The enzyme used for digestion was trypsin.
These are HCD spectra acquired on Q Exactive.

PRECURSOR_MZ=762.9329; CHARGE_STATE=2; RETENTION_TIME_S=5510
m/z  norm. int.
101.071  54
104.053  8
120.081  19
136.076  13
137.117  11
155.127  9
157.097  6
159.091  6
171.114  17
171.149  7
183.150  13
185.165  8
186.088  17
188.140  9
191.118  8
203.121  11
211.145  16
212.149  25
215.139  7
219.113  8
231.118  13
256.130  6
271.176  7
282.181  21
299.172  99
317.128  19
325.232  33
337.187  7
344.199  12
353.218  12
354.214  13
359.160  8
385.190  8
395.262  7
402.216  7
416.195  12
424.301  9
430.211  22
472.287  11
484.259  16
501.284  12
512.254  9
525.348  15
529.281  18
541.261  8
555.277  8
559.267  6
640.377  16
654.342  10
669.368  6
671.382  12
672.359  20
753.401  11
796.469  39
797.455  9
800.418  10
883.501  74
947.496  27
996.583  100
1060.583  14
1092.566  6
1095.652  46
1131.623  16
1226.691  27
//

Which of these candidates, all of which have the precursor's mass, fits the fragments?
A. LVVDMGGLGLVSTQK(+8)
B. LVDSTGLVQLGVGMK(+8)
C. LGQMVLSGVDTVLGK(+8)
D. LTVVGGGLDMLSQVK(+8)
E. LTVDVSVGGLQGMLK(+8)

C, sequence LGQMVLSGVDTVLGK(+8). b and y ions that find a matching peak: 1 for A, 1 for B, 15 for C, 2 for D and 2 for E.

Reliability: almost certain
Ions assigned: 101.071: immonium Q, 104.053: immonium M, 137.117: y1-18, 155.127: y1, 157.097: internal-GV, 171.114: b2, 186.088: internal-GQ, 203.121: internal-MV-28, 212.149: y2, 231.118: internal-MV, 271.176: a3, 299.172: b3, 317.128: internal-GQM, 325.232: y3, 344.199: internal-MVL, 402.216: a4, 416.195: internal-GQMV, 424.301: y4, 430.211: b4, 501.284: a5, 512.254: b5-17, 525.348: y5, 529.281: b5, 640.377: y6, 669.368: y13-17(2+), 796.469: y8, 883.501: y9, 996.583: y10, 1095.652: y11, 1226.691: y12